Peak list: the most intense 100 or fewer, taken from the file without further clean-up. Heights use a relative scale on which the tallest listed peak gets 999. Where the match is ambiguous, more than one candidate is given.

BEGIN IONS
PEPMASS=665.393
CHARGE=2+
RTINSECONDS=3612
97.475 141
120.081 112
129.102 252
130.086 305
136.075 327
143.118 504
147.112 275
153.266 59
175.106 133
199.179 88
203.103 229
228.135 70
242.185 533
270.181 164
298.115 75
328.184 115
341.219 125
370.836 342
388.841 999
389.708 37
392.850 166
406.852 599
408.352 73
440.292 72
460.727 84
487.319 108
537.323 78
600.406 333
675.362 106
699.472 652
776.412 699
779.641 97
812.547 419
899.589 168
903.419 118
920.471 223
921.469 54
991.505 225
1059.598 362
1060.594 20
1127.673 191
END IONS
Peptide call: TTNNSIVINLIK (high, 98%)
Modifications: none | Share of listed intensity explained: 34% | Bonds covered: 6 of 11 | Source protein: Calcyclin-binding protein (GSPATT00012778001, A0D2K3) | Residues: 142-153 | Species: Paramecium tetraurelia
Peak identities:
129.102  y1-H2O+
130.086  y1-NH3+
147.112  y1+
175.106  a2+
203.103  b2+
242.185  y2-H2O+
341.219  internal-INL
487.319  y4+
600.406  y5+
699.472  y6+
899.589  y8+
1127.673  y10+

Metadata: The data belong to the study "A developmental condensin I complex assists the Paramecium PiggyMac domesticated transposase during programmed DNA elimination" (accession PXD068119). Sample: Paramecium tetraurelia. The protease here was trypsin. The mass spectrometer used for acquisition was timsTOF Pro 2.